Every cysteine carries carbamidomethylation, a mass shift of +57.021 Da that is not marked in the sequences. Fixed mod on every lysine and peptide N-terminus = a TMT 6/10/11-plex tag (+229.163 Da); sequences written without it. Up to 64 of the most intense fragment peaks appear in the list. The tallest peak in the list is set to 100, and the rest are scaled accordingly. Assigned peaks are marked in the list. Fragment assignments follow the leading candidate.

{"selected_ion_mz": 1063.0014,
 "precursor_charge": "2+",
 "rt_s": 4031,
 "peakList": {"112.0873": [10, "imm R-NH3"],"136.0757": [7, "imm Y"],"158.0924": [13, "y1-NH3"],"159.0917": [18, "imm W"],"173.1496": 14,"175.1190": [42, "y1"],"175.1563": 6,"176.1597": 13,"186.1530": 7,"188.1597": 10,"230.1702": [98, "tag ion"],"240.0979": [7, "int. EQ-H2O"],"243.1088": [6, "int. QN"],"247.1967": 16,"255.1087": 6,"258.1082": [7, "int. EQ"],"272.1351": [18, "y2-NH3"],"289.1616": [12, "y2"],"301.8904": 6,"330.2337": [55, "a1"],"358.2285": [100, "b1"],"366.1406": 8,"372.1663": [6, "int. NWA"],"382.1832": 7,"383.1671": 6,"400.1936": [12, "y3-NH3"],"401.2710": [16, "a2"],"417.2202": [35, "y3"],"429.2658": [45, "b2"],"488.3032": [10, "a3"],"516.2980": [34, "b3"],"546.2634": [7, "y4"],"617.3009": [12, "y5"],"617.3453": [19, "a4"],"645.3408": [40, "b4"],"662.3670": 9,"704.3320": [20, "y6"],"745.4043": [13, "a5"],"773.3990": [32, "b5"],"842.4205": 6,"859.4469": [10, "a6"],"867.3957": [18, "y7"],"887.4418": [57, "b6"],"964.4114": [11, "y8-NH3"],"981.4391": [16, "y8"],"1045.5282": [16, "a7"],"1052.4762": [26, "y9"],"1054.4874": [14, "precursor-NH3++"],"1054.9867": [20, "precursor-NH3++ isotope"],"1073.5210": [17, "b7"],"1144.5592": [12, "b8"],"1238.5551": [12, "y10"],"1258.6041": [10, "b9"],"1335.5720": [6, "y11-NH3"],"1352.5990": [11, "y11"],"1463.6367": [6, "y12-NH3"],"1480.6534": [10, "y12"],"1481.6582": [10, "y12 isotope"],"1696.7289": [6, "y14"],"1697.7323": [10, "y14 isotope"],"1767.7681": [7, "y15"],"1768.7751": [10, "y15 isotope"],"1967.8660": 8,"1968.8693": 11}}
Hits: {"QASEQNWANYSAEQNR": 0.99}
Modifications: only the fixed ones
Molecular formula: C86[13C]4H134N27[15N]O32
Calculated mass: 2123.9823 Da
Error: +2.8 ppm
Backbone bonds with an ion: 15 of 15
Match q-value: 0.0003
Source protein: Gap junction alpha-1 protein (Gja1, P23242)
Taxon: Mus musculus
Neutral mass: 2123.988 Da

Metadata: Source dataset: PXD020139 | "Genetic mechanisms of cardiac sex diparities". Sample organism: Mus musculus. Conditions of this sample: material: heart; mixed conditions: sexes and strains or genotypes in one TMT set; fraction: 3. Digestion of the proteins employed trypsin. Peptides were fragmented with HCD and the spectra were recorded on Q Exactive HF.